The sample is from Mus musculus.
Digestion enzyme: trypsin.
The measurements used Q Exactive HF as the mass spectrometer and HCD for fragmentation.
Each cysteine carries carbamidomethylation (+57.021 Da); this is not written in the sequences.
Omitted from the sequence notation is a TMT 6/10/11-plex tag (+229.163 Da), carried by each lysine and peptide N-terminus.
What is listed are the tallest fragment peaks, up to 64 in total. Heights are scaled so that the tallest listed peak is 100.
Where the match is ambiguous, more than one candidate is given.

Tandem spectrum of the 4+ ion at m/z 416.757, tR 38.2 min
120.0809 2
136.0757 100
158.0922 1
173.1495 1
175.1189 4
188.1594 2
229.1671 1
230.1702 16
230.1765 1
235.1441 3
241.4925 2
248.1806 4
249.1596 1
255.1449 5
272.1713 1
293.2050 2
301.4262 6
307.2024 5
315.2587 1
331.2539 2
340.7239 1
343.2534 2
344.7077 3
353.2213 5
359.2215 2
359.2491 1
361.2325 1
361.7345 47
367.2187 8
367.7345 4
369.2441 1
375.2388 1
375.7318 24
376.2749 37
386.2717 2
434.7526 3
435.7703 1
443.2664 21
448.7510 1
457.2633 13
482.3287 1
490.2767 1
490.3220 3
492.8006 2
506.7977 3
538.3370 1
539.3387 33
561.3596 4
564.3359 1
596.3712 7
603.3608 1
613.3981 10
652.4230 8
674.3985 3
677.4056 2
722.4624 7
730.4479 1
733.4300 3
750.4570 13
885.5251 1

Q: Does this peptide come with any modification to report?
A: The answer is no.

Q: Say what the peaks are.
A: [(376.2749, "y1"), (539.3387, "y2"), (652.4230, "y3"), (386.2717, "b1"), (613.3981, "b3"), (307.2024, "b3++"), (750.4570, "b4"), (375.7318, "b4++"), (457.2633, "b5++"), (506.7977, "b6++"), (359.2491, "y1-NH3"), (367.7345, "y4-NH3++"), (482.3287, "b2-NH3"), (596.3712, "b3-NH3"), (733.4300, "b4-NH3"), (367.2187, "b4-NH3++"), (448.7510, "b5-NH3++"), (722.4624, "a4"), (136.0757, "immonium Y"), (230.1702, "whole tag")]

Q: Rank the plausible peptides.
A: RLNHYVLYK
Certainty: almost certain

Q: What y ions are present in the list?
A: y1, y2 and y3.

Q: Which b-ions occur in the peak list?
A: b1, b3, b4, b5 and b6.

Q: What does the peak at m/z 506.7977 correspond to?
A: That's b6++ at m/z 506.7977, in other words the first 6 residues (RLNHYV), charge 2+.

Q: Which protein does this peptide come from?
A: 26S proteasome non-ATPase regulatory subunit 3 (Psmd3, P14685), residues 103 to 111.